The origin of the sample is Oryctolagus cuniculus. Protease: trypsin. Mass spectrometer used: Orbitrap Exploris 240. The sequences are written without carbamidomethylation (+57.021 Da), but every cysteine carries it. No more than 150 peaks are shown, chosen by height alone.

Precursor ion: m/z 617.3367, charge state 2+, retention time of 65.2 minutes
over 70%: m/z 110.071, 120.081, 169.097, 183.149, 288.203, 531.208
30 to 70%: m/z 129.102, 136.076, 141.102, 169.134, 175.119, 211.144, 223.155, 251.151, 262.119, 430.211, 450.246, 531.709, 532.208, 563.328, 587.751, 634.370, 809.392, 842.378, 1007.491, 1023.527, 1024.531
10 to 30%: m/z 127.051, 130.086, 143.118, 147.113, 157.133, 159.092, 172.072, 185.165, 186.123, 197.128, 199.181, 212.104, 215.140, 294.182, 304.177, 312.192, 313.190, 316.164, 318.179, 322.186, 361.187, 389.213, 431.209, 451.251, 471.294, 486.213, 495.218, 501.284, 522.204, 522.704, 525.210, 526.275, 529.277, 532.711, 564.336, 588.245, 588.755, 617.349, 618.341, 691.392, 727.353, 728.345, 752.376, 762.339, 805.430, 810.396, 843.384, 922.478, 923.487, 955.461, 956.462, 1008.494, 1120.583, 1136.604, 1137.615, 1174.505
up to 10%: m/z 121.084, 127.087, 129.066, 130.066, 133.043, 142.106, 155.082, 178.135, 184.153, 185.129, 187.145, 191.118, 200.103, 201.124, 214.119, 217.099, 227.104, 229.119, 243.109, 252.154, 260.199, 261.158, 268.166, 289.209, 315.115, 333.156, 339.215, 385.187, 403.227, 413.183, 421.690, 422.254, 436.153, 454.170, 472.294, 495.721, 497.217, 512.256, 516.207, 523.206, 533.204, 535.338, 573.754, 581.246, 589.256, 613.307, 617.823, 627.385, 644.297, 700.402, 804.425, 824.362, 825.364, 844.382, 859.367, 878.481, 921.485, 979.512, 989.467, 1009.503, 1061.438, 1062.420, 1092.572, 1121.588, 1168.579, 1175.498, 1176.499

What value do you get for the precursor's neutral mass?
1232.659 Da; that is (m/z − 1.00728) times 2.

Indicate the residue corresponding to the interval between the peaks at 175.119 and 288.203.
The gap equals 113.084 and corresponds to leucine or isoleucine (L/I), which has a residue mass of 113.084.

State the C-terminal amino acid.
Arginine, symbol R.

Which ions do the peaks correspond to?
175.119 y1 +R
288.203 y2 +I
403.227 y3 +D
752.376 y5 +YW
809.392 y6 +G
922.478 y7 +L
1023.527 y8 +T
1136.604 y9 +L
211.144 b2 +PL
312.192 b3 +T
294.182 b3-H2O
183.149 a2
136.076 imm Y
159.092 imm W
184.153 a2 isotope
289.209 y2 isotope
810.396 y6 isotope
923.487 y7 isotope
1024.531 y8 isotope
1137.615 y9 isotope

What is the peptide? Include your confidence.
PLTLGYWDIR (confident)

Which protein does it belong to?
Glutathione S-transferase (GSTM2, A0A5F9CW80), residues 2 to 11.

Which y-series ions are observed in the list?
y1, y2, y3, y5, y6, y7, y8 and y9.

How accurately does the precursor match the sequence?
Using the theoretical m/z of 617.3350, one obtains an error of +2.8 ppm.

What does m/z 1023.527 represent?
m/z 1023.527 is identified as y8, representing the last 8 residues (TLGYWDIR), charge 1+.